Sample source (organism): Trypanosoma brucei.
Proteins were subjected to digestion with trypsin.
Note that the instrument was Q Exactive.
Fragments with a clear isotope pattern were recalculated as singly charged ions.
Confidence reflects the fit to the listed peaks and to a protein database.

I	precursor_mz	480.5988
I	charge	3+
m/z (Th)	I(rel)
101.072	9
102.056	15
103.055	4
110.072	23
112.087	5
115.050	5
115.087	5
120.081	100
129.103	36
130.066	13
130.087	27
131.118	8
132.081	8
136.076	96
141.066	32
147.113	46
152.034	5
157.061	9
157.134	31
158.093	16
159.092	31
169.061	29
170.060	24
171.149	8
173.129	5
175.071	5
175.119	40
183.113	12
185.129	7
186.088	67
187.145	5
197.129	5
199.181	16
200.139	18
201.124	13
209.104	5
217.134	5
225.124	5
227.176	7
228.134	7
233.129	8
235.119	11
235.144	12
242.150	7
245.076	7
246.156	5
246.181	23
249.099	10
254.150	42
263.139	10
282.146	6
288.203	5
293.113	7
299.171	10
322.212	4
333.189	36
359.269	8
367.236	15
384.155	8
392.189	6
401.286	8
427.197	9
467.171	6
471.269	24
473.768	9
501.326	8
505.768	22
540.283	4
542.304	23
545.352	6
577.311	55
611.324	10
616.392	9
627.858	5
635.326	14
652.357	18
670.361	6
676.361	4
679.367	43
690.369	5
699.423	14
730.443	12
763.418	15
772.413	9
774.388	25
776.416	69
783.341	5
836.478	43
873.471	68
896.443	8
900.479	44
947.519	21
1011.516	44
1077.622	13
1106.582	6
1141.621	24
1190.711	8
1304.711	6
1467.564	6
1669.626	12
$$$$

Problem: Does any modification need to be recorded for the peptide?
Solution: Yes, report oxidation on M7.

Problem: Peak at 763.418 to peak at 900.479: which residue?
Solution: They sit 137.061 apart, and that matches histidine (H) (residue mass 137.059).

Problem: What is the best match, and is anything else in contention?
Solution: {"ANILQHM[Oxidation]AWLVK": 0.99}

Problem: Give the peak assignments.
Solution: 101.072 Q immonium | 110.072 H immonium | 129.103 y1-18 | 130.087 y1-17 | 147.113 y1 | 158.093 a2 | 159.092 W immonium | 169.061 b2-17 | 186.088 b2 | 246.181 y2 | 282.146 b3-17 | 299.171 b3 | 359.269 y3 | 545.352 y4 | 627.858 y10^2+ | 676.361 y11-17^2+ | 699.423 y6-64 | 763.418 y6 | 836.478 y7-64 | 900.479 y7 | 1011.516 y8-17 | 1077.622 y9-64 | 1141.621 y9 | 1190.711 y10-64